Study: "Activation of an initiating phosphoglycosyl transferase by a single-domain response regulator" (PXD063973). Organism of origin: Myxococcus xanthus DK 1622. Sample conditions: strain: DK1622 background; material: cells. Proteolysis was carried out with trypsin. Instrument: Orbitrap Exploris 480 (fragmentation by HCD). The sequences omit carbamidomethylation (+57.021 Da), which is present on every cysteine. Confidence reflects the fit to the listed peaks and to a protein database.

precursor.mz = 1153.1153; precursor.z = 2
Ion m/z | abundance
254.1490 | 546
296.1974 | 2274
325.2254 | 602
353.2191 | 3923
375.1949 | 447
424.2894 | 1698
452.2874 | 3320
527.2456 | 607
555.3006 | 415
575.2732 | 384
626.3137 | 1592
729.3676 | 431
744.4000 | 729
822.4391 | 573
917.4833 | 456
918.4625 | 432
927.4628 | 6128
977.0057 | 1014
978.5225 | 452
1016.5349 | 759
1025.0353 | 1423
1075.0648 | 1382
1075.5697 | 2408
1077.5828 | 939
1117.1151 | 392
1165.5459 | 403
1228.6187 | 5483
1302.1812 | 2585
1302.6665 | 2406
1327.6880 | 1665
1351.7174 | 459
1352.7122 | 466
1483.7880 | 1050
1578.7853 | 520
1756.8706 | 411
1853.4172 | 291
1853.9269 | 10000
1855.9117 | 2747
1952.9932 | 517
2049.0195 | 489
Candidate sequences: {"GVPVVPGSEGVVPDVASALAEAER": "fairly confident, 90%"}
Modified residues: none | Formula: C100H165N27O35 | Monoisotopic mass: 2304.1961 Da
Fragment annotation:
254.15 → b(3)
296.20 → int. VPV
325.23 → a(4)
353.22 → b(4)
375.19 → y(3)
424.29 → a(5)
452.29 → b(5)
527.25 → int. PGSEGV
575.27 → y(5)
822.44 → b(9)
917.48 → y(9)
918.46 → y(19)-18(2+)
927.46 → y(19)(2+)
977.01 → y(20)(2+)
978.52 → b(11)
1016.53 → y(10)
1075.06 → y(22)(2+)
1075.57 → y(22)(2+) iso1
1077.58 → b(12)
1228.62 → y(12)
1327.69 → y(13)
1483.79 → y(15)
1756.87 → y(18)
1853.93 → y(19)
1952.99 → y(20)